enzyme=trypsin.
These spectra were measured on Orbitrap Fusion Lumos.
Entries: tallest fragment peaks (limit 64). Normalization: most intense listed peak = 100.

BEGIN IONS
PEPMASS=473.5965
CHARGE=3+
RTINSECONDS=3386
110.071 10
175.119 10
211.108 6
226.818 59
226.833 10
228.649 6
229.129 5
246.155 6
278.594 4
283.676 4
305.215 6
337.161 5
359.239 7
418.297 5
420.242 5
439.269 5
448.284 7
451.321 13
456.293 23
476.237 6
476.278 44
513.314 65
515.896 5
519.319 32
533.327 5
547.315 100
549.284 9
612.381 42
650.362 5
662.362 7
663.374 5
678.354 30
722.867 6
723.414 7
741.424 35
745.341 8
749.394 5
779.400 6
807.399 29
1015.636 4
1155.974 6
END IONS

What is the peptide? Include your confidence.
  [+304.2071]-GNAMEVGPLAR (prob. 0.99)

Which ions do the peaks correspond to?
175.119 y1
228.649 y4^2
229.129 y2-NH3
246.155 y2
305.215 intact tag
359.239 y3
439.269 y4-NH3
448.284 a2
456.293 y4
476.278 b2
513.314 y5
519.319 a3
547.315 b3
612.381 y6
650.362 a4
678.354 b4
723.414 y7-H2O
741.424 y7
779.400 a5
807.399 b5

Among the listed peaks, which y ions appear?
y1, y2, y3, y4, y5, y6 and y7.

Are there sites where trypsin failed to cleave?
No.

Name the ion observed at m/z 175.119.
Assignment for m/z 175.119: y1, i.e. the last residue (R), charge 1+.